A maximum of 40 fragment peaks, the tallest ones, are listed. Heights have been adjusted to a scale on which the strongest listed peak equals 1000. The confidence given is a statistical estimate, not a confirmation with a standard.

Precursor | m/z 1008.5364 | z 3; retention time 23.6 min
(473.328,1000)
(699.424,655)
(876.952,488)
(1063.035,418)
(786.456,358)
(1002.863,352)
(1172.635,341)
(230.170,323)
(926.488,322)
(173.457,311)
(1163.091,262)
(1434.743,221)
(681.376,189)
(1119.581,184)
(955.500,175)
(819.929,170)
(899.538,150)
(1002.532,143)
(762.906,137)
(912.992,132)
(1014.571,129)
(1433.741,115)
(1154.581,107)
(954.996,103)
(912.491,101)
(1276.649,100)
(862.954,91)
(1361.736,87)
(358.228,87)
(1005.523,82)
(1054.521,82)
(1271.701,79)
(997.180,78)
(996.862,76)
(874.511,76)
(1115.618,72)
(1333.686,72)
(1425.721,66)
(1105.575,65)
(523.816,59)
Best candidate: [TMT6plex]-QTETK[TMT6plex]WEYNNVGTDLSPEPK[TMT6plex] 0.99
Formula: C126[13C]12H214N29[15N]3O43 | Error: +0.6 ppm | Matched intensity: 82% | Cleavages seen: 13 of 19 | Precursor neutral mass: 3022.587 Da | Order taken from the database: T2-K5, W6-E7, P17-E18, P19-K20
Peaks accounted for: 230.170 (whole tag); 358.228 (b1); 473.328 (y2); 523.816 (b5 2+); 681.376 (b7 2+); 699.424 (y4); 762.906 (b8 2+); 786.456 (y5); 819.929 (b9 2+); 876.952 (b10 2+); 899.538 (y6); 926.488 (b11 2+); 954.996 (b12 2+); 955.500 (b12 2+ iso1); 1002.532 (precursor-H2O 3+); 1002.863 (precursor-NH3 3+); 1005.523 (b13 2+); 1014.571 (y7); 1054.521 (b14-NH3 2+); 1063.035 (b14 2+); 1115.618 (y8); 1119.581 (b15 2+); 1154.581 (b16-NH3 2+); 1163.091 (b16 2+); 1172.635 (y9); 1271.701 (y10); 1333.686 (y19 2+); 1361.736 (b7)

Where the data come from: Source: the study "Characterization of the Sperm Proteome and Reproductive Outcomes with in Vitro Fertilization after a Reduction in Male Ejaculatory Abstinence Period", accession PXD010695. Organism: Homo sapiens. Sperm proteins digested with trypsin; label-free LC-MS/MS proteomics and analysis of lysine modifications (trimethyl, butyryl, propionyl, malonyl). The sample: material: sperm from semen; clinical group: normal. Protease for the digest: trypsin. How were the spectra acquired? On Orbitrap Fusion, using HCD.